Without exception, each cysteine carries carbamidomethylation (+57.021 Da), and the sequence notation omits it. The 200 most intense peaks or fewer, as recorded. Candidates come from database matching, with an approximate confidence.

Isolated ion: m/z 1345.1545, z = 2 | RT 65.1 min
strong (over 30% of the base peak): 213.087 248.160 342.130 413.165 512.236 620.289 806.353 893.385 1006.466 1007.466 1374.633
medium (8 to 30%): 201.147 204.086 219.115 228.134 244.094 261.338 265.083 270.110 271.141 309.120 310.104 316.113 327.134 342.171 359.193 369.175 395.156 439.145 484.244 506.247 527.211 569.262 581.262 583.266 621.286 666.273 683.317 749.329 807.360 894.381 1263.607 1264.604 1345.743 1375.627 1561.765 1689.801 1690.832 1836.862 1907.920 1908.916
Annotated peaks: PD internal (213.087); VQ internal (228.134); GEG internal (244.094); y2 (248.160); b3 (271.141); DEA internal (316.113); PDE internal (342.130); y3-H2O (359.193); PDEA internal (413.165); y4 (506.247); PDEAV internal (512.236); PDEAVA internal (583.266); y6 (620.289); b7-NH3 (666.273); y7 (749.329); y8 (806.353); y8 M+1 (807.360); y9 (893.385); y9 M+1 (894.381); y10 (1006.466); y10 M+1 (1007.466); y13 (1263.607); y13 M+1 (1264.604); y14-NH3 (1374.633); y14-NH3 M+1 (1375.627); y16 (1561.765); y18 (1689.801); y19 (1836.862); y20 (1907.920); y20 M+1 (1908.916)
Sequences that fit: {"GVNPDEAVAFGAAVQGSILSGEGGEETK": "90%"}
Modifications: none
Molecular formula: C114H181N31O44
Precursor error: +2.4 ppm
Cleavages seen: 13 of 27
Precursor neutral mass: 2688.294 Da
Order not shown by the fragments: G1-N3, P4-V8, G11-A12, A13-Q15, G16-I18, T27-K28

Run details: The protein sample was treated with trypsin for digestion. MS2 fragmentation method: HCD.